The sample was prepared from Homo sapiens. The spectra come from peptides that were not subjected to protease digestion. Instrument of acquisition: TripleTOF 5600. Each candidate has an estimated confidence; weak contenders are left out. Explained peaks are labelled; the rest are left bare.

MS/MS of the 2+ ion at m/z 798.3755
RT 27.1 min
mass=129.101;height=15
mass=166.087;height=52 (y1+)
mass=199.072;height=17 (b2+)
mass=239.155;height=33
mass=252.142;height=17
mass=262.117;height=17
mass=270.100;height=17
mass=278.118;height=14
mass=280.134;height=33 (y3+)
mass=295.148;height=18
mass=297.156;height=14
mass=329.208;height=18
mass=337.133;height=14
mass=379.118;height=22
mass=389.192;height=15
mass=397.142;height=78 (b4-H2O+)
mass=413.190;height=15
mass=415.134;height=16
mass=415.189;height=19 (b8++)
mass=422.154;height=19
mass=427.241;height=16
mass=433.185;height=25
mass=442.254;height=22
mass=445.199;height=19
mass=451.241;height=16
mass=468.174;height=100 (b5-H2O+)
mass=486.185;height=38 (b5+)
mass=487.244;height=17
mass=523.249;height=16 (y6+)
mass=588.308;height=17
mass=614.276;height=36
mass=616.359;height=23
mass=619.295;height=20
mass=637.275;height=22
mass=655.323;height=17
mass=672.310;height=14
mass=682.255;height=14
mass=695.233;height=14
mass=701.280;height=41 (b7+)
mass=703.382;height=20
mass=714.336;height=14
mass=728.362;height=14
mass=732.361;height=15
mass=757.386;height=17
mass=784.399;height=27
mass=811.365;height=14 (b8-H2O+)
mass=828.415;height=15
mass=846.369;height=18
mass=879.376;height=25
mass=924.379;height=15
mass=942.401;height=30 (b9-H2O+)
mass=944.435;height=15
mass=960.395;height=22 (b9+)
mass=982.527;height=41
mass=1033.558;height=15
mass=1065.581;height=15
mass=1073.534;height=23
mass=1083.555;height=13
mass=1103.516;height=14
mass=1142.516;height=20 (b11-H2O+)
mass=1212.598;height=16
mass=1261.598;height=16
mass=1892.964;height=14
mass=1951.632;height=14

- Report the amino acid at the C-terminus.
  F (phenylalanine).

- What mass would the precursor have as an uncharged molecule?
  Subtract 1.00728 from the m/z and multiply the result by 2: 1594.736 Da.

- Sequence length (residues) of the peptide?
  Residues: 16.

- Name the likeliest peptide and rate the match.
  (-17.03)-QSESAQSKMLSGVGGF
Est. probability: 0.99

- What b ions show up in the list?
  b2, b5, b7, b8 and b9.